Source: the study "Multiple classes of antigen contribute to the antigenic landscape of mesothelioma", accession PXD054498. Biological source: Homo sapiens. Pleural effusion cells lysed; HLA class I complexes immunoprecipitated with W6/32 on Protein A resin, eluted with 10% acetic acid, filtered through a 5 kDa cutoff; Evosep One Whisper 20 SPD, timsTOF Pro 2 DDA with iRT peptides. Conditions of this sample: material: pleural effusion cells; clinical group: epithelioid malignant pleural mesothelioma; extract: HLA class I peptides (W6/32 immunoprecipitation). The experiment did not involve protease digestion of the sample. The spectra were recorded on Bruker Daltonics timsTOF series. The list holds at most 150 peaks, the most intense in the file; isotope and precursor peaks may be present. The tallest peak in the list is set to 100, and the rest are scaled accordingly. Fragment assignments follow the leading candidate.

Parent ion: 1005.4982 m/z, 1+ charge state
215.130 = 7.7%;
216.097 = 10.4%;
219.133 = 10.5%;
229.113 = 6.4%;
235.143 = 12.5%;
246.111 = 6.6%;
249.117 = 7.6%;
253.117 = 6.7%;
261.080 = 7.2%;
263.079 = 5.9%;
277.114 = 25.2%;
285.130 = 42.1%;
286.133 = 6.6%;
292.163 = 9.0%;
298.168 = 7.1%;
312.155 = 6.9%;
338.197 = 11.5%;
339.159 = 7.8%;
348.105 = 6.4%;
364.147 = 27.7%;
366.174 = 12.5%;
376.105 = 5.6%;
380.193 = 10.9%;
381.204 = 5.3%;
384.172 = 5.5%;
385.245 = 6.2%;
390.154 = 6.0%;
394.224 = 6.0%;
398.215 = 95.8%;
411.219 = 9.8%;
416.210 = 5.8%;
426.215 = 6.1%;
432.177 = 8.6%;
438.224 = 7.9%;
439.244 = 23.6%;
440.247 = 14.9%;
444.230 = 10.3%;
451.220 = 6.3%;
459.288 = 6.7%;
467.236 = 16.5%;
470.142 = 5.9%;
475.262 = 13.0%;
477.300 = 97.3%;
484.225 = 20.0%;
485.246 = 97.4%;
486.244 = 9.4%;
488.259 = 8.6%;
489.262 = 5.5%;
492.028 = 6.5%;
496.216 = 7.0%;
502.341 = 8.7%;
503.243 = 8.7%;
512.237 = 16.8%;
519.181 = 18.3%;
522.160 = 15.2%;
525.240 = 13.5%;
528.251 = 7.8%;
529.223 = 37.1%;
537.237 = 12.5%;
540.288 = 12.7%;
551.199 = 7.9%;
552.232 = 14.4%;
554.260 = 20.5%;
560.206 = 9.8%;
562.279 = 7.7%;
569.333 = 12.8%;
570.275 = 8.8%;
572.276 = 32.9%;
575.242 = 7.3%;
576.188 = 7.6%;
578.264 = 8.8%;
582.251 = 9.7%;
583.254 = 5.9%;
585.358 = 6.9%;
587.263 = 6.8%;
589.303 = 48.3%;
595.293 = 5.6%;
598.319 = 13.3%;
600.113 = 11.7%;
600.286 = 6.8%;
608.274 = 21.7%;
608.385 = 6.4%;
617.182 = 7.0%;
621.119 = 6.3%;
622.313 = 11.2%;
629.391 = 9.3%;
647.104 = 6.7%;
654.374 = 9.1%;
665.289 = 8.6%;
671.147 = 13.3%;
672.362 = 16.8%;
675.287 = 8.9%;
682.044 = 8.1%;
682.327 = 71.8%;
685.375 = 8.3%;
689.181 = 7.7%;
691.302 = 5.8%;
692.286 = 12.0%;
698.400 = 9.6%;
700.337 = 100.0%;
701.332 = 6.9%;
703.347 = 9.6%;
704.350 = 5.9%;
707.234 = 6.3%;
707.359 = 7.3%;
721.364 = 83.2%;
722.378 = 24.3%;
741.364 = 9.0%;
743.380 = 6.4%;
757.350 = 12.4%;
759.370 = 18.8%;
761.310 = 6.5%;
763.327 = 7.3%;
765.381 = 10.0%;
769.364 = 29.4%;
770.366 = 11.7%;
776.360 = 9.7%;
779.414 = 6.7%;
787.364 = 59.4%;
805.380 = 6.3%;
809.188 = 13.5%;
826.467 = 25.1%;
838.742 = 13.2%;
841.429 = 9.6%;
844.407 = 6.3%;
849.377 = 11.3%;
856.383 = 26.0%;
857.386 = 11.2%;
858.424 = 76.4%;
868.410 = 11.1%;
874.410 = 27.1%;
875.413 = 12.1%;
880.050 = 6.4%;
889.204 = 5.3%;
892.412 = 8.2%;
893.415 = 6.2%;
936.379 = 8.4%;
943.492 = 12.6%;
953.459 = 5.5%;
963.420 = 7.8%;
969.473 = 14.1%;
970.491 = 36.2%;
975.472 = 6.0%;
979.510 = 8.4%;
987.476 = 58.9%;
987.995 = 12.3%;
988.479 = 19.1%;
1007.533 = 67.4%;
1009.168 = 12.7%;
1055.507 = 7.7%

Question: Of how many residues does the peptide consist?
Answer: 9 residues in total.

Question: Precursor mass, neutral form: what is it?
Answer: That works out to 1004.491 Da: (m/z − 1.00728) × 1.

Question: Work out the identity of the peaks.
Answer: y2+ +SL = 219.133, y6+ = 608.274, y7+ +L = 721.364, y8+ +H = 858.424, b2+ +FH = 285.130, b3+ +L = 398.215, b4+ +S = 485.246, b5+ +S = 572.276, b6+ +Q = 700.337, b7+ +S = 787.364, b8+ +S = 874.410, y4-H2O+ = 416.210, y5-H2O+ = 503.243, y7-H2O+ = 703.347, b4-H2O+ = 467.236, b5-H2O+ = 554.260, b6-H2O+ = 682.327, b7-H2O+ = 769.364, b8-H2O+ = 856.383, a7+ = 759.370, parent-H2O+ = 987.476, int. SQ = 216.097, int. SSQS = 390.154, b2+ iso1 = 286.133, b4+ iso1 = 486.244, b6+ iso1 = 701.332, y7-H2O+ iso1 = 704.350, y7+ iso1 = 722.378, b7-H2O+ iso1 = 770.366, b8-H2O+ iso1 = 857.386, b8+ iso1 = 875.413, parent-H2O+ iso1 = 988.479

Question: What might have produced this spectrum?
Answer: FHLSSQSSL (prob. 99%)

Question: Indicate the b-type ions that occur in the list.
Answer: b2, b3, b4, b5, b6, b7 and b8.